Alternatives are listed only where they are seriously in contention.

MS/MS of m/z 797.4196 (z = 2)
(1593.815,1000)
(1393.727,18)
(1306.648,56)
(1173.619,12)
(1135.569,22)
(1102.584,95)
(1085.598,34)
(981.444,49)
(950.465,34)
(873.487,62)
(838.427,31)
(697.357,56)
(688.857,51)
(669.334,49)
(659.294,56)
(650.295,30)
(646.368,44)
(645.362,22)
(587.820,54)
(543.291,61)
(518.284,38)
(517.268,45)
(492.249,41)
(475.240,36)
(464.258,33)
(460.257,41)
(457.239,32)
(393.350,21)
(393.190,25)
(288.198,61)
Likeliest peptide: SLGYATQEVKGGDLR 99%
Modifications: none
Formula: C68H112N20O24
Share of listed intensity explained: 73%
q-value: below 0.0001
Protein: SusC-like TonB-dependent receptor (Fjoh_0403, A5FMY7)
Neutral mass: 1592.825 Da
Order not shown by the fragments: S1-L2, G3-Y4, T6-Q7, E8-V9, G12-D13, L14-R15
Peak labels: 288.198 is y2, 460.257 is y4, 517.268 is y5, 645.362 is y6, 873.487 is y8, 1102.584 is y10, 1173.619 is y11, 1393.727 is y13, 697.357 is y13²⁺, 492.249 is b5, 1306.648 is b13, 543.291 is y10-NH3²⁺, 688.857 is y13-NH3²⁺, 1593.815 is precursor

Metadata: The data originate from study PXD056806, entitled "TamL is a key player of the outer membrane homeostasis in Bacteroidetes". Organism(s): Flavobacterium johnsoniae. Conditions of this sample: medium: CYE medium. Digestion enzyme: trypsin. Analysis was carried out on timsTOF Pro.